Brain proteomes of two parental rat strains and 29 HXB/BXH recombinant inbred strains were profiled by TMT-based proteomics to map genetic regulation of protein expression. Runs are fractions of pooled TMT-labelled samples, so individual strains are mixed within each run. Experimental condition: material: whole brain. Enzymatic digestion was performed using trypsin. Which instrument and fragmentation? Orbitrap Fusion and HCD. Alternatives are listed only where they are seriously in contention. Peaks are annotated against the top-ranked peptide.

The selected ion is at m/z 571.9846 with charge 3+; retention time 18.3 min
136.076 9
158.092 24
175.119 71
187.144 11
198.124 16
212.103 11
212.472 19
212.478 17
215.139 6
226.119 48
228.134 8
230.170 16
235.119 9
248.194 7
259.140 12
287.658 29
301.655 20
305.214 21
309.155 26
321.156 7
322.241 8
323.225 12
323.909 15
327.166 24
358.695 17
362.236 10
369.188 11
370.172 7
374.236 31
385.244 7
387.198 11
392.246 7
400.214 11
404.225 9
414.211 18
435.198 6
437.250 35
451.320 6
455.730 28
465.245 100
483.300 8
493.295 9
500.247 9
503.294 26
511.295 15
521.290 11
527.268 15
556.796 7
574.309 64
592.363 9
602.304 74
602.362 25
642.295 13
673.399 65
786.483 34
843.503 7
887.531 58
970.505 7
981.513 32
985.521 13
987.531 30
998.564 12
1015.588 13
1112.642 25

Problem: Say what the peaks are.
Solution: 175.119 (y1 +R), 404.225 (y3 +QT), 503.294 (y4 +V), 602.362 (y5 +V), 673.399 (y6 +A), 786.483 (y7 +I), 887.531 (y8 +T), 1015.588 (y9 +Q), 1112.642 (y10 +P), 465.245 (b1 +[TMTpro]-C[Carbamidomethyl]), 602.304 (b2 +H), 301.655 (b2^2+), 414.211 (b4^2+ +PQ), 556.796 (b7^2+ +TIA), 158.092 (y1-17), 259.140 (y2-17), 387.198 (y3-17), 998.564 (y9-17), 455.730 (b5-18^2+), 437.250 (a1), 574.309 (a2), 187.144 (internal-TI-28), 198.124 (internal-PQ-28), 215.139 (internal-TI), 226.119 (internal-PQ), 228.134 (internal-VQ), 235.119 (internal-HP), 309.155 (internal-PQT-18), 327.166 (internal-PQT), 385.244 (internal-TIAV), 305.214 (tag ion)

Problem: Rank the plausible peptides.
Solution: [TMTpro]-C[Carbamidomethyl]HPQTIAVVQTR
Certainty: 99%
Runners-up: -

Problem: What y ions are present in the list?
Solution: y1, y3, y4, y5, y6, y7, y8, y9 and y10.

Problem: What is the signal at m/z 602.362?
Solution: Assignment for m/z 602.362: y5, i.e. the last 5 residues (VVQTR), charge 1+.

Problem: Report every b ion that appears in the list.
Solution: b1, b2, b4 and b7.